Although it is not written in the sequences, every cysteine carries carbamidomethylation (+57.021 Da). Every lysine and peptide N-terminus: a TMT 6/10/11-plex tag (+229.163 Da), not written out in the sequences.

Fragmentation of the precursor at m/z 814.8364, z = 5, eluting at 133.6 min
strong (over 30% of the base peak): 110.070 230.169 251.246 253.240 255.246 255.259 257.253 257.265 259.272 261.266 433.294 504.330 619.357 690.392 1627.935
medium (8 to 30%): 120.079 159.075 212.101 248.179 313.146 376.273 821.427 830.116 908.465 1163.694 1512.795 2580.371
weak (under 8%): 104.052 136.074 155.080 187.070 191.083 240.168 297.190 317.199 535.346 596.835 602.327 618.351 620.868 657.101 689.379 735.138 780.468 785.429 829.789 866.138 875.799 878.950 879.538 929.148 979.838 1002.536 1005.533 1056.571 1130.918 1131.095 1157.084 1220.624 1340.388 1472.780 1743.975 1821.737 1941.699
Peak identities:
  376.273 y1 +K
  433.294 y2 +G
  504.330 y3 +A
  619.357 y4 +N[+0.9840]
  690.392 y5 +A
  821.427 y6 +M
  908.465 y7 +S
  317.199 b1 +S
  1512.795 b9
  829.789 b15^3+
  602.327 y4-NH3
  212.101 internal GPG
  313.146 internal TGPG
  104.052 imm. M
  110.070 imm. H
  120.079 imm. F
  136.074 imm. Y
  230.169 tag ion
Leading candidate: SIYGNKFEDENFKLNHTGPGILSMAN[+0.9840]AGK (0.90)
Formula: C171[13C]16H293N41[15N]4O53S; Mass error: -7.3 ppm; Share of listed intensity explained: 43%; Bond coverage: 10 of 28; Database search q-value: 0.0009; Organism: Mytilus galloprovincialis; Residues the ladder does not order: I2-D9, E10-N15, H16-L22

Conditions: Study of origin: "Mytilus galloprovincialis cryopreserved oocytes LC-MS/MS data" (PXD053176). Derived from Mytilus galloprovincialis. The sample: material: oocytes; multiplexed conditions: seawater control, DMSO 1.5 M, ethylene glycol 1.5 M, each cryoprotectant with flash freezing or monitored slow freezing; fraction: 7. Cleavage enzyme: trypsin. The peptides were measured on LTQ Orbitrap Elite.